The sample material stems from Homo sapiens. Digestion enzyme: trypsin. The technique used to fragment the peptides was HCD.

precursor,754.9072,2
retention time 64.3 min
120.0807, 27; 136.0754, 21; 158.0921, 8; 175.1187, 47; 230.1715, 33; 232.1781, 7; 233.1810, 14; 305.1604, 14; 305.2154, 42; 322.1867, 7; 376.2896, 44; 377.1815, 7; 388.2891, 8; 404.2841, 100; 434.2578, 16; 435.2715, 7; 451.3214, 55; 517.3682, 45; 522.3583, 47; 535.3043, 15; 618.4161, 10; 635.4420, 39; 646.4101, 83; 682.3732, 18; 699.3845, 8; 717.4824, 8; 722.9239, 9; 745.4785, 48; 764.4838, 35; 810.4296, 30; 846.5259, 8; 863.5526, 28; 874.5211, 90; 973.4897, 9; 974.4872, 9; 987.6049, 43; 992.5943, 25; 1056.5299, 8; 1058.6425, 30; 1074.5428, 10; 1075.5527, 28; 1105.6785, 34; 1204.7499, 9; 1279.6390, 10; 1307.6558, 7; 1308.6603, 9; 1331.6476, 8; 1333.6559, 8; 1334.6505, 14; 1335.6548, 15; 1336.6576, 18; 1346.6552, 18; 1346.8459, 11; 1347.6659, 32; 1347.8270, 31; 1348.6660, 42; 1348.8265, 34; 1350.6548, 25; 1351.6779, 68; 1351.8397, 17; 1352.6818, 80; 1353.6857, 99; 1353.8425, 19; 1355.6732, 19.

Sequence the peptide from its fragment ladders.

Precursor (2+) at m/z 754.9072: neutral mass 1507.800 Da.

y ions in order from the C-terminus, measured from water plus a proton (19.018):
y1 175.1187: +156.1009 = R
y2 322.1867: +147.0680 = F
y3 435.2715: +113.0848 = L/I
y5 699.3845: +264.1130 = a gap that may be T + Y (this step gives no order)
y? 1075.5527: +376.1682 = a gap, not read here
MH+ exceeds the last y ion by 433.25, corresponding to E with the terminal +304.21

b series, read from the N-terminus, beginning at a proton (1.007):
b1 434.2578: +433.2505 = E with the terminal +304.21
b2 535.3043: +101.0465 = T
b3 682.3732: +147.0689 = F
b4 810.4296: +128.0564 = Q
b5 973.4897: +163.0601 = Y
b6 1074.5428: +101.0531 = T
From the last b ion up to MH+ less water: 416.25 = a gap, not read here

We match the spectrum to [+304.2071]-ETFQYTLFR, calculated mass 1507.800 Da. The steps do not tell L from I, so the letters chosen there are not shown by the ladders.

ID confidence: 99%
What each peak is:
175.1187,y1
305.2154,whole tag
810.4296,b4
1075.5527,y8
120.0807,imm. F
136.0754,imm. Y
682.3732,b3
434.2578,b1
535.3043,b2
305.1604,y2-NH3
1074.5428,b6
974.4872,b5 isotope
973.4897,b5
1056.5299,b6-H2O
699.3845,y5
158.0921,y1-NH3
435.2715,y3
322.1867,y2